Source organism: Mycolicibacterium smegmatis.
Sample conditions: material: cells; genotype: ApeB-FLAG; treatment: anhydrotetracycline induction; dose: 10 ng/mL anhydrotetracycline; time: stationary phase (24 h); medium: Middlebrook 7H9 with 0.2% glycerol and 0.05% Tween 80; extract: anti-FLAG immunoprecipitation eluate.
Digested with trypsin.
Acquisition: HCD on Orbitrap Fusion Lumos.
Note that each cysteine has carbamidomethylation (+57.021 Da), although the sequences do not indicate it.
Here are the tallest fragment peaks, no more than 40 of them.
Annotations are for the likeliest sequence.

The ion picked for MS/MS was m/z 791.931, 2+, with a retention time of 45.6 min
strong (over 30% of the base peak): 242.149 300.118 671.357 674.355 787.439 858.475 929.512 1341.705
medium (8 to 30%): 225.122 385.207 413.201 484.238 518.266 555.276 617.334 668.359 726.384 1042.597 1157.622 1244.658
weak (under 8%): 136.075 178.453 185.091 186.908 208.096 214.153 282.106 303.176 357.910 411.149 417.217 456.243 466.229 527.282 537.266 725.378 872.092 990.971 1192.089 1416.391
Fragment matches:
303.176  y2
417.217  y3
518.266  y4
617.334  y5
674.355  y6
787.439  y7
858.475  y8
929.512  y9
1042.597  y10
1157.622  y11
1244.658  y12
1341.705  y13
671.357  y13^2+
242.149  b2
725.378  b7
726.384  y14-18^2+
225.122  b2-17
214.153  a2
185.091  int PS
282.106  int PSD-18
300.118  int PSD
413.201  int PSDL
484.238  int PSDLA
555.276  int PSDLAA
Proposed peptide: LQPSDLAALGVTNQR
How sure: high, 99%
Monoisotopic mass: 1581.8475 Da
Backbone bonds with an ion: 12 of 14
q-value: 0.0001
Source protein: Glycerol kinase (glpK, I7FVN6)
Neutral mass: 1581.847 Da
Residues whose order the peaks leave open: L1-Q2, Q14-R15